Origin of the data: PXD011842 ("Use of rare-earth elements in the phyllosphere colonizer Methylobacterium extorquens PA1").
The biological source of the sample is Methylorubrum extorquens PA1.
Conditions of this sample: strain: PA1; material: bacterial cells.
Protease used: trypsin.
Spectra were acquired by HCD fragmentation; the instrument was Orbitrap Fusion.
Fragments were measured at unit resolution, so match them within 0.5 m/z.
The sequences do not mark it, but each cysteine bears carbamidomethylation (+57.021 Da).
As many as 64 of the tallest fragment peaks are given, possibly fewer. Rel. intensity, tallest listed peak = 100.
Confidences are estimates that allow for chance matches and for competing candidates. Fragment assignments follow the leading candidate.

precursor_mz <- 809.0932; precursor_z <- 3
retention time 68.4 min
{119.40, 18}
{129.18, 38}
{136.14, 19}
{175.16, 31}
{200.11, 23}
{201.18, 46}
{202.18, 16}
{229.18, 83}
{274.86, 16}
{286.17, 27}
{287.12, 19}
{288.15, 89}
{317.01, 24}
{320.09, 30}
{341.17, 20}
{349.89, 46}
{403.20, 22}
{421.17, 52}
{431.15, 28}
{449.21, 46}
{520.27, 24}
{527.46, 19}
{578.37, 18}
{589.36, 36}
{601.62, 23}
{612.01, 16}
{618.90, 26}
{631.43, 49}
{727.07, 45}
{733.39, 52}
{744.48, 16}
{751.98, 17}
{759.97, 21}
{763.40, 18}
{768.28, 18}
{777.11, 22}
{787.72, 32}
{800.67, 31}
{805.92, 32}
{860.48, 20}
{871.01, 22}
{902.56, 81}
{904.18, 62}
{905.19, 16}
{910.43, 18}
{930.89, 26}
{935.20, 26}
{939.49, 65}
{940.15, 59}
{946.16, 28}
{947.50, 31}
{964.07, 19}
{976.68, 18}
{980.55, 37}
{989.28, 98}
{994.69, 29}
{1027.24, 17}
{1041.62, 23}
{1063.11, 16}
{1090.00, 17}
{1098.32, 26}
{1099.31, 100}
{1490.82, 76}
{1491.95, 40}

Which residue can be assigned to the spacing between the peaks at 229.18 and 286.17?
That is a gap of 56.99, so it matches glycine (G) (residue mass 57.02).

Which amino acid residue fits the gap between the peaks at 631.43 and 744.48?
The difference is 113.05, which corresponds to leucine or isoleucine (L/I), residue mass 113.08.

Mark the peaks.
136.14 is imm(Y); 175.16 is y1; 201.18 is a2; 229.18 is b2; 274.86 is b5^2; 286.17 is b3; 288.15 is y2; 403.20 is y3; 431.15 is b4-18; 449.21 is b4; 520.27 is a5; 631.43 is y5; 733.39 is y20^3; 744.48 is y6; 860.48 is y15^2; 902.56 is y8; 904.18 is y16^2; 939.49 is y17^2; 989.28 is y18^2; 1099.31 is y20^2; 1490.82 is y13; 1491.95 is y13 13C

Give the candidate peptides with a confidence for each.
VEGYVASTKPLSYQGTLIDDIR (99%)

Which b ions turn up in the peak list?
b2, b3, b4 and b5.

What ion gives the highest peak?
The peak at m/z 1099.31 belongs to y20^2, i.e. the last 20 residues (GYVASTKPLSYQGTLIDDIR), charge 2+.

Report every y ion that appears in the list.
y1, y2, y3, y5, y6, y8, y13, y15, y16, y17, y18 and y20.

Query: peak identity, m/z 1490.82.
That's y13 at m/z 1490.82, in other words the last 13 residues (PLSYQGTLIDDIR), charge 1+.